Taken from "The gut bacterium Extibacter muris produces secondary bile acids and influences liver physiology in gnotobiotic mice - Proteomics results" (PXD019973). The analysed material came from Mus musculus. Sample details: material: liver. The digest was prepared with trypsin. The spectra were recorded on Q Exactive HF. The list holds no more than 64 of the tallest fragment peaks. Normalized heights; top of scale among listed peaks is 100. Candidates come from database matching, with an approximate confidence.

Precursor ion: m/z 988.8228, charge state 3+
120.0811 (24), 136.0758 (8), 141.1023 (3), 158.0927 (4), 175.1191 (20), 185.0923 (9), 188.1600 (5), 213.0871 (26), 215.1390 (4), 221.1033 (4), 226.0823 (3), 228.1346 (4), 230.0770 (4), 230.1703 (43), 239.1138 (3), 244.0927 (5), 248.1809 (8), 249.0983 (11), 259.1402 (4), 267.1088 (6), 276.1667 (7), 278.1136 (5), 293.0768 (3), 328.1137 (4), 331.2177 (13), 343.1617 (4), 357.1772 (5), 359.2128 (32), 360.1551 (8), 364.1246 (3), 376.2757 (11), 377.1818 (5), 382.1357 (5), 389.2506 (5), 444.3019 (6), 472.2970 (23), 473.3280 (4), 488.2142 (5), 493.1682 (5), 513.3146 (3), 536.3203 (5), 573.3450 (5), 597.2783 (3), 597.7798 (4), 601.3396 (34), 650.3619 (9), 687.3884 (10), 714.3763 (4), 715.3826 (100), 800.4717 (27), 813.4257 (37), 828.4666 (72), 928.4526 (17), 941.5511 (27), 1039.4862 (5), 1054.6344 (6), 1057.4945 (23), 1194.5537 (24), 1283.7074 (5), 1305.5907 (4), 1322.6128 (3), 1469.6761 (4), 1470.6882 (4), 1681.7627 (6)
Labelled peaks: 175.1191 y1 +R; 276.1667 y2 +T; 389.2506 y3 +L; 536.3203 y4 +F; 650.3619 y5 +N; 813.4257 y6 +Y; 928.4526 y7 +D; 1057.4945 y8 +E; 1194.5537 y9 +H; 597.7798 y9++; 1322.6128 y10 +Q; 1469.6761 y11 +F; 1681.7627 y13 +PD; 359.2128 b1 +[+229.1629]-E; 472.2970 b2 +I; 601.3396 b3 +E; 715.3826 b4 +N; 828.4666 b5 +L; 941.5511 b6 +I; 1054.6344 b7 +L; 1283.7074 b9 +ND; 158.0927 y1-NH3; 259.1402 y2-NH3; 1039.4862 y8-H2O; 1305.5907 y10-NH3; 331.2177 a1; 444.3019 a2; 573.3450 a3; 687.3884 a4; 800.4717 a5; 185.0923 int. DP-CO; 213.0871 int. DP; 215.1390 int. LT; 226.0823 int. EN-H2O; 228.1346 int. NL; 230.0770 int. ND; 239.1138 int. HE-CO; 244.0927 int. EN; 249.0983 int. HE-H2O; 267.1088 int. HE; 278.1136 int. YN; 328.1137 int. DPD; 343.1617 int. LND; 357.1772 int. IEN; 360.1551 int. PDF; 364.1246 int. HED-H2O; 382.1357 int. HED; 488.2142 int. PDFQ; 120.0811 imm(F); 136.0758 imm(Y); 230.1703 tag ion; 1470.6882 y11 isotope
Best hit: [+229.1629]-EIENLILNDPDFQHEDYNFLTR (0.99)
PTMs: a TMT 6/10/11-plex tag on the N-terminus | Theoretical neutral mass: 2963.4504 Da | Share of listed intensity explained: 93% | Observed mass: 2963.447 Da | Order taken from the database: N8-D9, P10-D11